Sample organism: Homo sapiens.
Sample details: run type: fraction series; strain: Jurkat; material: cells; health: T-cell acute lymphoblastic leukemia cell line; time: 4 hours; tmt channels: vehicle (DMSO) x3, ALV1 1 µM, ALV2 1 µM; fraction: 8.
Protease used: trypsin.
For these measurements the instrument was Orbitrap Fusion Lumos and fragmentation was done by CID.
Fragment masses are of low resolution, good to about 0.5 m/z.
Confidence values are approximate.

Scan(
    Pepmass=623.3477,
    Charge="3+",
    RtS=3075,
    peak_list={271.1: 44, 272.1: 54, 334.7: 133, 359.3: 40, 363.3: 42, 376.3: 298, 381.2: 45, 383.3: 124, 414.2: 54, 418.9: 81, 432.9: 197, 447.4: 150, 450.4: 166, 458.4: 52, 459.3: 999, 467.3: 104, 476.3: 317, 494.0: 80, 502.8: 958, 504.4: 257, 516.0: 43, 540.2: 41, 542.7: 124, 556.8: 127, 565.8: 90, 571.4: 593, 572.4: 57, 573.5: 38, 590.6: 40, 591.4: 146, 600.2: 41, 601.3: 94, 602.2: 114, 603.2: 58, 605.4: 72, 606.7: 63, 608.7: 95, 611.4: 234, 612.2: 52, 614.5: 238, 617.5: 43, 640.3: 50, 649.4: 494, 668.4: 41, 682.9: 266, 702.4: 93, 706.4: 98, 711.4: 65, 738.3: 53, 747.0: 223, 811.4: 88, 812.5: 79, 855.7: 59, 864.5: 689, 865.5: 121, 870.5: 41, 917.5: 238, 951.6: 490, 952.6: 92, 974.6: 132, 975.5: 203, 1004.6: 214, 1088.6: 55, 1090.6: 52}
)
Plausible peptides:
1. [+229.1629]-GGNLPPVSPNDSGAK[+229.1629], secure
Share of listed intensity explained: 73%; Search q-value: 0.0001; Protein's organism: Homo sapiens; Order taken from the database: G1-N3, P6-V7, P9-N10
Identified fragments: 459.3 -> y7²⁺, 502.8 -> y8²⁺, 864.5 -> b7, 571.4 -> b4, 649.4 -> y11²⁺, 951.6 -> b8, 476.3 -> b8²⁺, 376.3 -> y1, 682.9 -> b12²⁺, 504.4 -> y3, 917.5 -> y7, 747.0 -> b14²⁺, 1004.6 -> y8, 432.9 -> b7²⁺, 450.4 -> y7-H2O²⁺, 447.4 -> y2, 591.4 -> y4, 865.5 -> b7+i, 467.3 -> b8-H2O²⁺, 706.4 -> y5, 601.3 -> y10²⁺, 702.4 -> b13-H2O²⁺, 952.6 -> b8+i, 494.0 -> y8-H2O²⁺, 711.4 -> b13²⁺, 572.4 -> b4+i, 458.4 -> b3, 516.0 -> b9-H2O²⁺, 668.4 -> b5, 359.3 -> y1-NH3